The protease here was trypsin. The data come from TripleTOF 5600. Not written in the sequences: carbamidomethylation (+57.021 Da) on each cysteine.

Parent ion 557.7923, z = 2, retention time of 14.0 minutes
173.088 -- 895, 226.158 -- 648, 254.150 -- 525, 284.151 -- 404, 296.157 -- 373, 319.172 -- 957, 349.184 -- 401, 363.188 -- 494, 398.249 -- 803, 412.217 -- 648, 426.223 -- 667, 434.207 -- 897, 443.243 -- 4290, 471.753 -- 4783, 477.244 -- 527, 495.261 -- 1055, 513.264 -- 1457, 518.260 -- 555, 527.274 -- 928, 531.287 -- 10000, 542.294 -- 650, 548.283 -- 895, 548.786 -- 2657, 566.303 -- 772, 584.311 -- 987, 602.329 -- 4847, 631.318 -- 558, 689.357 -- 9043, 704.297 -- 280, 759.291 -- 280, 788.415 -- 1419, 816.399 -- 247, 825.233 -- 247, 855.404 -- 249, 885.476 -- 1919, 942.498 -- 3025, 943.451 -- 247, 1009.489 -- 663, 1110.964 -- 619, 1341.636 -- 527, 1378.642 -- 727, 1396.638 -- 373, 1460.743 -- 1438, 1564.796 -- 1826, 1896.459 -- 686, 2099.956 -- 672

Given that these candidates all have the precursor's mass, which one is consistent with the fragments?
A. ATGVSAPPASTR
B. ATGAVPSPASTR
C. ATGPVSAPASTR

C, that is, ATGPVSAPASTR. Match counts for b and y ions: 8 for A, 8 for B and 11 for C.

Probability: 0.99
Annotation: y(5) at 531.287, y(6) at 602.329, y(7) at 689.357, y(8) at 788.415, y(9) at 885.476, y(9)^2 at 443.243, y(10) at 942.498, y(10)^2 at 471.753, b(2) at 173.088, b(6) at 513.264, b(7) at 584.311, b(6)-H2O at 495.261, precursor-H2O^2 at 548.786, int GPV at 254.150